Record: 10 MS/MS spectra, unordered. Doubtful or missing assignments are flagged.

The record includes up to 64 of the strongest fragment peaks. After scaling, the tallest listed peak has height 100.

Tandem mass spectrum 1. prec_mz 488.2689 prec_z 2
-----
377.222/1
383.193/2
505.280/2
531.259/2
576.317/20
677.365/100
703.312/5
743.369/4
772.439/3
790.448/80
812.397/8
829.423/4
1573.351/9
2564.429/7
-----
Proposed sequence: ANITAQMVK
Match confidence: confident
Fragment assignments:
-----
377.222/1 = y3
383.193/2 = b4-NH3
505.280/2 = y4
531.259/2 = n/a
576.317/20 = y5
677.365/100 = y6
703.312/5 = n/a
743.369/4 = n/a
772.439/3 = y7-H2O
790.448/80 = y7
812.397/8 = b8-NH3
829.423/4 = b8
1573.351/9 = n/a
2564.429/7 = n/a
-----

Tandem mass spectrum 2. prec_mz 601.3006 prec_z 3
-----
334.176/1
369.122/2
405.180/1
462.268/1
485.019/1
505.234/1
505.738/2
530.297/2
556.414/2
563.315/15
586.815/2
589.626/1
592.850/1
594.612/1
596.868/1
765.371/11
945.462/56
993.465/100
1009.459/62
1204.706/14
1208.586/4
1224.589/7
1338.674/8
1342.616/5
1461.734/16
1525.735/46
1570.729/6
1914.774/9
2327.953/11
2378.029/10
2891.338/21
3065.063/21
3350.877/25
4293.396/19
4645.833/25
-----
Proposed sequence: LYGMISKPM(ox)SDTSTVR
Match confidence: probable
Fragment assignments:
-----
334.176/1 = b3
369.122/2 = n/a
405.180/1 = n/a
462.268/1 = y4
485.019/1 = n/a
505.234/1 = y9++
505.738/2 = y9++ 13C
530.297/2 = n/a
556.414/2 = n/a
563.315/15 = y5
586.815/2 = n/a
589.626/1 = n/a
592.850/1 = n/a
594.612/1 = n/a
596.868/1 = n/a
765.371/11 = y7
945.462/56 = y9-CH4SO
993.465/100 = n/a
1009.459/62 = y9
1204.706/14 = n/a
1208.586/4 = n/a
1224.589/7 = y11
1338.674/8 = n/a
1342.616/5 = n/a
1461.734/16 = y14-CH4SO
1525.735/46 = y14
1570.729/6 = n/a
1914.774/9 = n/a
2327.953/11 = n/a
2378.029/10 = n/a
2891.338/21 = n/a
3065.063/21 = n/a
3350.877/25 = n/a
4293.396/19 = n/a
4645.833/25 = n/a
-----

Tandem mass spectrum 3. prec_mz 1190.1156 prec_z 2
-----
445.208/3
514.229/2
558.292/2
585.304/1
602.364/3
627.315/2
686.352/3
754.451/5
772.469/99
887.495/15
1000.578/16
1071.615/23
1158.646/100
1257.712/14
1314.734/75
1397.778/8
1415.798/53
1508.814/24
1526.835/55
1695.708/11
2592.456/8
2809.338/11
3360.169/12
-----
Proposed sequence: DYPAEFIQTGVSAIDGLNTLVR
Match confidence: probable
Fragment assignments:
-----
445.208/3 = int(PAEF)
514.229/2 = n/a
558.292/2 = int(PAEFI)
585.304/1 = n/a
602.364/3 = y5
627.315/2 = n/a
686.352/3 = int(PAEFIQ)
754.451/5 = y7-H2O
772.469/99 = y7
887.495/15 = y8
1000.578/16 = y9
1071.615/23 = y10
1158.646/100 = y11
1257.712/14 = y12
1314.734/75 = y13
1397.778/8 = y14-H2O
1415.798/53 = y14
1508.814/24 = n/a
1526.835/55 = y15-NH3
1695.708/11 = n/a
2592.456/8 = n/a
2809.338/11 = n/a
3360.169/12 = n/a
-----

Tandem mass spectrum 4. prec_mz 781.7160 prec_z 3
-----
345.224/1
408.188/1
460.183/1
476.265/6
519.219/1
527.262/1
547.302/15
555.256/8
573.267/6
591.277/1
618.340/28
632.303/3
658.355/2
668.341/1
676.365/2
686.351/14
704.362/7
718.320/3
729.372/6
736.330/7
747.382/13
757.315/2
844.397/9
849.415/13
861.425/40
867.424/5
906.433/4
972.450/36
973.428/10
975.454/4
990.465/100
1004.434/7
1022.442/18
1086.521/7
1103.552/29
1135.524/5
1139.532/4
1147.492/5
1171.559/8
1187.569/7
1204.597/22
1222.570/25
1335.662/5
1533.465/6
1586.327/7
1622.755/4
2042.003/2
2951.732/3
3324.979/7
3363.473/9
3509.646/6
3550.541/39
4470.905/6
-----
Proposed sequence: EGGISFIYGSQTIENEAAMVAR
Match confidence: confident
Fragment assignments:
-----
345.224/1 = y3
408.188/1 = n/a
460.183/1 = n/a
476.265/6 = y4
519.219/1 = n/a
527.262/1 = n/a
547.302/15 = y5
555.256/8 = n/a
573.267/6 = b6-H2O
591.277/1 = b6
618.340/28 = y6
632.303/3 = n/a
658.355/2 = n/a
668.341/1 = n/a
676.365/2 = a7
686.351/14 = b7-H2O
704.362/7 = b7
718.320/3 = n/a
729.372/6 = y7-H2O
736.330/7 = n/a
747.382/13 = y7
757.315/2 = n/a
844.397/9 = y8-NH3
849.415/13 = b8-H2O
861.425/40 = y8
867.424/5 = b8
906.433/4 = b9-H2O
972.450/36 = y9-H2O
973.428/10 = n/a
975.454/4 = n/a
990.465/100 = y9
1004.434/7 = n/a
1022.442/18 = n/a
1086.521/7 = y10-NH3
1103.552/29 = y10
1135.524/5 = n/a
1139.532/4 = b11
1147.492/5 = n/a
1171.559/8 = n/a
1187.569/7 = y11-NH3
1204.597/22 = y11
1222.570/25 = b12-H2O
1335.662/5 = b13-H2O
1533.465/6 = n/a
1586.327/7 = n/a
1622.755/4 = y15-NH3
2042.003/2 = n/a
2951.732/3 = n/a
3324.979/7 = n/a
3363.473/9 = n/a
3509.646/6 = n/a
3550.541/39 = n/a
4470.905/6 = n/a
-----

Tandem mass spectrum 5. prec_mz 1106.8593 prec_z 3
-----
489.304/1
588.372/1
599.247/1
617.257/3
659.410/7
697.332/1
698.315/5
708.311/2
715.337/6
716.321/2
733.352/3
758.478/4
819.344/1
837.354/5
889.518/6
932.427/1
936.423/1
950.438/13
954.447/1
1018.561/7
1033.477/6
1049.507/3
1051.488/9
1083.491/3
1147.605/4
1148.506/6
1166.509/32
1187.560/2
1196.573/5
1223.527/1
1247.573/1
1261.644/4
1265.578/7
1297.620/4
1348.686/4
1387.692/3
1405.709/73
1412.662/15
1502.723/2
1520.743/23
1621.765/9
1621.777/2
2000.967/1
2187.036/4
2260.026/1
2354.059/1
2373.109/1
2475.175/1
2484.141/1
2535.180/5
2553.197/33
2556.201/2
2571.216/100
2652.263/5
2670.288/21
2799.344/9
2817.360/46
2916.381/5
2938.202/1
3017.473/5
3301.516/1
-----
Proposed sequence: NGDTVFVPTGEW(ox)HEITNGSNEEMVAVQITK
Match confidence: possible
Runners-up: NGDTVFVPTGEWH(ox)EITNGSNEEMVAVQITK [unlikely]; NGDTVFVP(ox)TGEWHEITNGSNEEMVAVQITK [unlikely]
The doubt is over which residue is modified.
Fragment assignments under the best match:
-----
489.304/1 = y4
588.372/1 = y5
599.247/1 = n/a
617.257/3 = b6-NH3
659.410/7 = y6
697.332/1 = n/a
698.315/5 = n/a
708.311/2 = n/a
715.337/6 = b7-H2O
716.321/2 = b7-NH3
733.352/3 = b7
758.478/4 = y7
819.344/1 = n/a
837.354/5 = n/a
889.518/6 = y8
932.427/1 = n/a
936.423/1 = n/a
950.438/13 = n/a
954.447/1 = n/a
1018.561/7 = y9
1033.477/6 = n/a
1049.507/3 = n/a
1051.488/9 = n/a
1083.491/3 = n/a
1147.605/4 = y10
1148.506/6 = n/a
1166.509/32 = n/a
1187.560/2 = n/a
1196.573/5 = n/a
1223.527/1 = n/a
1247.573/1 = n/a
1261.644/4 = y11
1265.578/7 = n/a
1297.620/4 = n/a
1348.686/4 = y12
1387.692/3 = y13-H2O
1405.709/73 = y13
1412.662/15 = n/a
1502.723/2 = y14-NH3
1520.743/23 = n/a
1621.765/9 = n/a
1621.777/2 = n/a
2000.967/1 = n/a
2187.036/4 = n/a
2260.026/1 = n/a
2354.059/1 = n/a
2373.109/1 = n/a
2475.175/1 = n/a
2484.141/1 = n/a
2535.180/5 = n/a
2553.197/33 = n/a
2556.201/2 = n/a
2571.216/100 = n/a
2652.263/5 = n/a
2670.288/21 = n/a
2799.344/9 = n/a
2817.360/46 = n/a
2916.381/5 = n/a
2938.202/1 = n/a
3017.473/5 = n/a
3301.516/1 = n/a
-----

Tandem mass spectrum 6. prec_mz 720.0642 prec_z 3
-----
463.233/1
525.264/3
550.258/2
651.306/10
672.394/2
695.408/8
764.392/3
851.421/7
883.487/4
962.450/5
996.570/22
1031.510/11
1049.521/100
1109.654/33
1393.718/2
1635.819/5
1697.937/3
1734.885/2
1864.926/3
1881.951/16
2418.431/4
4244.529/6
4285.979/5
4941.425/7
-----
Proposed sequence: LTSIKEPNIIPTSITSSNSR
Match confidence: probable
Fragment assignments:
-----
463.233/1 = n/a
525.264/3 = y10++
550.258/2 = y5
651.306/10 = y6
672.394/2 = b6
695.408/8 = n/a
764.392/3 = y7
851.421/7 = y8
883.487/4 = b8
962.450/5 = n/a
996.570/22 = b9
1031.510/11 = y10-H2O
1049.521/100 = y10
1109.654/33 = b10
1393.718/2 = n/a
1635.819/5 = n/a
1697.937/3 = n/a
1734.885/2 = n/a
1864.926/3 = n/a
1881.951/16 = n/a
2418.431/4 = n/a
4244.529/6 = n/a
4285.979/5 = n/a
4941.425/7 = n/a
-----

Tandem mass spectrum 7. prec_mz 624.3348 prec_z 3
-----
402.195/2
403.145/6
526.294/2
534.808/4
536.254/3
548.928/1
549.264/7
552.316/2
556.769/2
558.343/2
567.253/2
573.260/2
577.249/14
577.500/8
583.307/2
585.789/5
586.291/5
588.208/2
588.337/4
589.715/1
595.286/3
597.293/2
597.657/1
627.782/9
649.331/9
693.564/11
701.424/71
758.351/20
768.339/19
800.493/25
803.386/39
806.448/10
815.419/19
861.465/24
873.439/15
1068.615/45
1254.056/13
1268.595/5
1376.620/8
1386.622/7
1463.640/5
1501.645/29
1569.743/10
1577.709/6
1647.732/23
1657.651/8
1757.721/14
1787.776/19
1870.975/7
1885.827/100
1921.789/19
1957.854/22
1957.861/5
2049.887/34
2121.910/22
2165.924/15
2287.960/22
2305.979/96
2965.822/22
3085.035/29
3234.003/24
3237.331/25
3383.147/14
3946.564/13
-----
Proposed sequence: VHVHTNDPGNVLQEALK
Match confidence: probable
Fragment assignments:
-----
402.195/2 = b7++
403.145/6 = n/a
526.294/2 = y10-NH3++
534.808/4 = y10++
536.254/3 = b10++
548.928/1 = n/a
549.264/7 = n/a
552.316/2 = n/a
556.769/2 = n/a
558.343/2 = n/a
567.253/2 = n/a
573.260/2 = n/a
577.249/14 = n/a
577.500/8 = n/a
583.307/2 = n/a
585.789/5 = b11++
586.291/5 = b11++ 13C
588.208/2 = n/a
588.337/4 = y5
589.715/1 = n/a
595.286/3 = n/a
597.293/2 = n/a
597.657/1 = n/a
627.782/9 = n/a
649.331/9 = n/a
693.564/11 = n/a
701.424/71 = y6
758.351/20 = n/a
768.339/19 = n/a
800.493/25 = y7
803.386/39 = b7
806.448/10 = n/a
815.419/19 = n/a
861.465/24 = n/a
873.439/15 = n/a
1068.615/45 = y10
1254.056/13 = n/a
1268.595/5 = n/a
1376.620/8 = n/a
1386.622/7 = n/a
1463.640/5 = n/a
1501.645/29 = n/a
1569.743/10 = n/a
1577.709/6 = n/a
1647.732/23 = n/a
1657.651/8 = n/a
1757.721/14 = n/a
1787.776/19 = n/a
1870.975/7 = parent
1885.827/100 = n/a
1921.789/19 = n/a
1957.854/22 = n/a
1957.861/5 = n/a
2049.887/34 = n/a
2121.910/22 = n/a
2165.924/15 = n/a
2287.960/22 = n/a
2305.979/96 = n/a
2965.822/22 = n/a
3085.035/29 = n/a
3234.003/24 = n/a
3237.331/25 = n/a
3383.147/14 = n/a
3946.564/13 = n/a
-----

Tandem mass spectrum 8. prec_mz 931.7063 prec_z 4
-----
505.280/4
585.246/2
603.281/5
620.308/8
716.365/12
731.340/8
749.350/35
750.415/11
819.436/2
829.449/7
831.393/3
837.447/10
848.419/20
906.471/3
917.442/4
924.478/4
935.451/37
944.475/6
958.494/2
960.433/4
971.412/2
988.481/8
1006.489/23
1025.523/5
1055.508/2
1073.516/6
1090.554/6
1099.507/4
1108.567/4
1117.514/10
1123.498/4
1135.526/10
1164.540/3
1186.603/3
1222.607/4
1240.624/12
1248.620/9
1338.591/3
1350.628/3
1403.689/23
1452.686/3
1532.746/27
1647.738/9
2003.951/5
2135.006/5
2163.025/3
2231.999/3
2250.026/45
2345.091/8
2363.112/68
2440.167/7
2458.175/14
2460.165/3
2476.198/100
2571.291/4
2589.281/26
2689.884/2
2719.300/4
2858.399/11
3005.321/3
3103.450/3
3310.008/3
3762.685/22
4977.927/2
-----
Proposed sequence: AEILSHVSSTTNYEDLKDMDLIIEASVEDMNIK
Match confidence: confident
Fragment assignments:
-----
505.280/4 = y4
585.246/2 = n/a
603.281/5 = y5-NH3
620.308/8 = y5
716.365/12 = n/a
731.340/8 = y6-H2O
749.350/35 = y6
750.415/11 = b7
819.436/2 = b8-H2O
829.449/7 = n/a
831.393/3 = y7-NH3
837.447/10 = b8
848.419/20 = y7
906.471/3 = b9-H2O
917.442/4 = y8-H2O
924.478/4 = b9
935.451/37 = y8
944.475/6 = n/a
958.494/2 = n/a
960.433/4 = n/a
971.412/2 = n/a
988.481/8 = y9-H2O
1006.489/23 = y9
1025.523/5 = b10
1055.508/2 = n/a
1073.516/6 = n/a
1090.554/6 = n/a
1099.507/4 = n/a
1108.567/4 = b11-H2O
1117.514/10 = n/a
1123.498/4 = n/a
1135.526/10 = y10
1164.540/3 = n/a
1186.603/3 = n/a
1222.607/4 = b12-H2O
1240.624/12 = b12
1248.620/9 = y11
1338.591/3 = n/a
1350.628/3 = n/a
1403.689/23 = b13
1452.686/3 = n/a
1532.746/27 = n/a
1647.738/9 = b15
2003.951/5 = b18
2135.006/5 = b19
2163.025/3 = n/a
2231.999/3 = b20-H2O
2250.026/45 = b20
2345.091/8 = b21-H2O
2363.112/68 = b21
2440.167/7 = n/a
2458.175/14 = b22-H2O
2460.165/3 = n/a
2476.198/100 = b22
2571.291/4 = n/a
2589.281/26 = b23
2689.884/2 = n/a
2719.300/4 = n/a
2858.399/11 = b26-H2O
3005.321/3 = n/a
3103.450/3 = n/a
3310.008/3 = n/a
3762.685/22 = n/a
4977.927/2 = n/a
-----

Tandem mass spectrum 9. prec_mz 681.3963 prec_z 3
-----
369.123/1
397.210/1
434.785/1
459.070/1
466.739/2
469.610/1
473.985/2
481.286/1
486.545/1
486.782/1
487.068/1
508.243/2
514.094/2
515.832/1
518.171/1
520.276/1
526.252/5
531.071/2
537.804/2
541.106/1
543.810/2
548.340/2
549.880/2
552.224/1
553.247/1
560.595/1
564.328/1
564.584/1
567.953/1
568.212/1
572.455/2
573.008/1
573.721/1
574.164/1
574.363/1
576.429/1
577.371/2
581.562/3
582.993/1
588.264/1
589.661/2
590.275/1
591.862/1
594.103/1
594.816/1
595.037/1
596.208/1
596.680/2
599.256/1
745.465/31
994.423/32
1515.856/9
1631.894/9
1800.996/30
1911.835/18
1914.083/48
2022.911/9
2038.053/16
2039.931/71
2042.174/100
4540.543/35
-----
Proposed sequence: KIAVDAENNLTKPALGFIK
Match confidence: probable
Fragment assignments:
-----
369.123/1 = n/a
397.210/1 = n/a
434.785/1 = n/a
459.070/1 = n/a
466.739/2 = n/a
469.610/1 = n/a
473.985/2 = n/a
481.286/1 = n/a
486.545/1 = n/a
486.782/1 = n/a
487.068/1 = n/a
508.243/2 = n/a
514.094/2 = n/a
515.832/1 = n/a
518.171/1 = n/a
520.276/1 = n/a
526.252/5 = n/a
531.071/2 = n/a
537.804/2 = n/a
541.106/1 = n/a
543.810/2 = n/a
548.340/2 = n/a
549.880/2 = n/a
552.224/1 = n/a
553.247/1 = n/a
560.595/1 = n/a
564.328/1 = n/a
564.584/1 = n/a
567.953/1 = n/a
568.212/1 = n/a
572.455/2 = n/a
573.008/1 = n/a
573.721/1 = n/a
574.164/1 = n/a
574.363/1 = n/a
576.429/1 = n/a
577.371/2 = y5
581.562/3 = n/a
582.993/1 = n/a
588.264/1 = n/a
589.661/2 = n/a
590.275/1 = n/a
591.862/1 = n/a
594.103/1 = n/a
594.816/1 = n/a
595.037/1 = n/a
596.208/1 = n/a
596.680/2 = n/a
599.256/1 = n/a
745.465/31 = y7
994.423/32 = n/a
1515.856/9 = y14
1631.894/9 = n/a
1800.996/30 = y17
1911.835/18 = n/a
1914.083/48 = y18
2022.911/9 = n/a
2038.053/16 = n/a
2039.931/71 = n/a
2042.174/100 = parent
4540.543/35 = n/a
-----

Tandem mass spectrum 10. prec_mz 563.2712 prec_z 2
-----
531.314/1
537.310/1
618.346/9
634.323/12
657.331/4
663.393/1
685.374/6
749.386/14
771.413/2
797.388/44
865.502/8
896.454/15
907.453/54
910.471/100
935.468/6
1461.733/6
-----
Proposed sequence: DNFMSALEAK
Match confidence: probable
Fragment assignments:
-----
531.314/1 = y5
537.310/1 = n/a
618.346/9 = y6
634.323/12 = n/a
657.331/4 = n/a
663.393/1 = n/a
685.374/6 = n/a
749.386/14 = y7
771.413/2 = n/a
797.388/44 = n/a
865.502/8 = n/a
896.454/15 = y8
907.453/54 = n/a
910.471/100 = n/a
935.468/6 = n/a
1461.733/6 = n/a
-----

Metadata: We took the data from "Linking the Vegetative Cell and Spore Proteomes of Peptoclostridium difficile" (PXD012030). Taxonomy: Clostridioides difficile 630. The study compares the proteomes of Peptoclostridium difficile vegetative cells and spores. 15N-labelled vegetative cells are mixed with unlabelled spores for relative quantification of proteins shared or specific to each cell form. Recorded for this sample: strain: 630; method: 15N metabolic labelling; ZIC-HILIC fractionation; nanoLC FT-ICR MS/MS. Protein digestion was performed with trypsin.